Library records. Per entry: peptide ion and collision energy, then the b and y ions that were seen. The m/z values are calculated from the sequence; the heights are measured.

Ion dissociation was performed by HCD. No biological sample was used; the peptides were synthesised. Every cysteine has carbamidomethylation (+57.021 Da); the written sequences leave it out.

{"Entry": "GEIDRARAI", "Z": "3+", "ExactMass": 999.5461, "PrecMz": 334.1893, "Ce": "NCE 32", "mass": [132.102,187.071,203.139,286.145,293.693,351.206,359.240,407.748,430.277,472.270,571.283], "intensity": [64,78,32,22,270,999,27,605,124,76,91], "label": ["y1","b2","y2","b5 2+","y5 2+","y6 2+","y3","y7 2+","y4","y8 2+","b5"]}

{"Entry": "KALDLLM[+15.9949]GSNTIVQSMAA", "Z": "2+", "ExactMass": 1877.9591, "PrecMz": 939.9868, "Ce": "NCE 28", "mass": [161.092,200.139,292.133,313.223,379.165,428.250,507.223,541.334,580.803,606.292,637.345,654.419,686.879,750.908,794.424,801.454,858.475,859.944,895.463,945.507,1059.550,1160.598,1273.682,1372.750,1500.809], "intensity": [275,48,215,106,197,170,366,244,847,202,500,344,482,268,999,309,70,80,191,109,110,284,650,415,46], "label": ["y2","b2","y3","b3","y4","b4","y5","b5","b11 2+","y6","b12 2+","b6","b13 2+","b14 2+","b15 2+","b7","b8","b16 2+","b17 2+","b9","b10","b11","b12","b13","b14"]}

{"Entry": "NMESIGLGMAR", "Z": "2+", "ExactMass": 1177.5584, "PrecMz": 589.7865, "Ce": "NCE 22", "mass": [175.119,246.091,375.133,377.197,434.218,462.165,467.245,532.765,547.302,575.249,604.324,632.271,717.408,745.355,802.376,804.440,933.482,1004.454,1064.523], "intensity": [32,596,336,55,368,172,27,103,118,56,999,49,247,51,18,714,843,9,6], "label": ["y1","b2","b3","y3","y4","b4","y9 2+","y10 2+","y5","b5","y6","b6","y7","b7","b8","y8","y9","b10","y10"]}

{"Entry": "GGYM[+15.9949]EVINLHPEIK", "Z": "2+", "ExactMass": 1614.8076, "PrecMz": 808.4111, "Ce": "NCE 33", "mass": [115.050,147.113,260.197,278.114,389.239,425.149,486.292,531.819,554.192,596.340,623.351,653.260,669.858,736.435,751.390,766.344,850.478,880.387,963.562,993.471,1062.631,1130.530,1191.673,1338.709], "intensity": [3,246,453,334,41,146,999,9,126,11,203,108,46,82,23,42,290,19,416,43,197,68,185,23], "label": ["b2","y1","y2","b3","y3","b4","y4","y9 2+","b5","y10 2+","y5","b6","y11 2+","y6","y12 2+","b7","y7","b8","y8","b9","y9","b10","y10","y11"]}

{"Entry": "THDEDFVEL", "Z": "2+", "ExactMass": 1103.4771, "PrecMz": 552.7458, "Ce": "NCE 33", "mass": [132.102,239.114,261.145,299.609,354.141,360.213,373.143,483.183,598.210,745.279,844.347,973.390], "intensity": [494,293,84,12,166,9,8,121,579,999,317,95], "label": ["y1","b2","y2","b5 2+","b3","y3","b6 2+","b4","b5","b6","b7","b8"]}

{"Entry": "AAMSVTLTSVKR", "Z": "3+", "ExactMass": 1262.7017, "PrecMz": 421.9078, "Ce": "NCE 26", "mass": [143.081,175.119,245.161,274.122,295.685,303.214,352.227,402.282,402.751,452.285,489.314,495.801,561.321,590.362,596.840,703.446,804.494,903.562,990.594], "intensity": [329,110,13,35,35,14,81,50,494,355,221,999,751,634,154,394,791,151,178], "label": ["b2","y1","y4 2+","b3","y5 2+","y2","y6 2+","y3","y7 2+","y8 2+","y4","y9 2+","y10 2+","y5","y11 2+","y6","y7","y8","y9"]}

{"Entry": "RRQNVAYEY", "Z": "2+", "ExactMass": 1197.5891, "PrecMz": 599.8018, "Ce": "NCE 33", "mass": [182.081,278.159,311.124,327.693,363.212,444.744,509.265], "intensity": [300,190,113,154,352,383,999], "label": ["y1","b4 2+","y2","b5 2+","b6 2+","b7 2+","b8 2+"]}

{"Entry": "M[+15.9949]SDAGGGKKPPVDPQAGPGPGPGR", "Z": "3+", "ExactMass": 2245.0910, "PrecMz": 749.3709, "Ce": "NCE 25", "mass": [235.075,319.174,350.102,421.139,478.160,483.267,495.759,540.289,553.273,571.287,628.801,637.342,694.363,699.860,720.298,741.356,763.907,765.400,776.875,805.386,848.393,856.466,882.423,884.976,893.459,913.487,949.006,990.512,1006.519,1105.538,1141.567,1256.594,1398.712], "intensity": [66,17,102,78,18,27,601,13,34,67,999,102,178,135,31,84,47,122,92,83,75,24,20,38,25,174,72,541,41,39,24,152,27], "label": ["b2","y7 2+","b3","b4","b5","y5","y11 2+","y6","y12 2+","b12 2+","b13 2+","y7","y8","y15 2+","b8","b15 2+","y16 2+","y9","b16 2+","b17 2+","b9","y18 2+","b19 2+","y19 2+","y10","y20 2+","y21 2+","y11","y22 2+","y12","b12","b13","y15"]}

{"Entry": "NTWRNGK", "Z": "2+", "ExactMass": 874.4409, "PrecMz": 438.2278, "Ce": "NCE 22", "mass": [147.113,216.098,381.206,474.278,660.358], "intensity": [397,386,675,271,999], "label": ["y1","b2","y6 2+","y4","y5"]}

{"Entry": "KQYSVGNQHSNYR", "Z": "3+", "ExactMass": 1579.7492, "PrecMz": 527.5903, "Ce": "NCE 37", "mass": [175.119,257.161,338.182,338.662,402.691,420.224,452.225,453.227,459.712,488.223,507.256,537.757,539.257,581.273,606.325,662.805,676.316,726.834,777.389,804.375,905.448,918.418,975.439,1074.508,1161.540,1324.603], "intensity": [162,66,103,139,14,35,190,27,54,343,35,240,999,251,28,173,720,21,37,192,38,126,591,140,242,19], "label": ["y1","b2","y2","y5 2+","y6 2+","b3","y3","b8 2+","y7 2+","y8 2+","b4","y9 2+","y4","y10 2+","b5","y11 2+","y5","y12 2+","b7","y6","b8","y7","y8","y9","y10","y11"]}

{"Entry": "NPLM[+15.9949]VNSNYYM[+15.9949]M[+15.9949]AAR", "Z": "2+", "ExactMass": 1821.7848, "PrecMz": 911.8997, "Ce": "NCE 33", "mass": [175.119,212.103,246.156,317.193,325.187,464.229,472.222,571.291,611.264,774.327,854.878,937.391,1049.472,1051.434,1138.466,1252.509,1351.577,1498.612], "intensity": [204,553,127,207,999,135,741,168,140,252,99,172,28,131,203,378,243,77], "label": ["y1","b2","y2","y3","b3","y4","b4","b5","y5","y6","y14 2+","y7","b9","y8","y9","y10","y11","y12"]}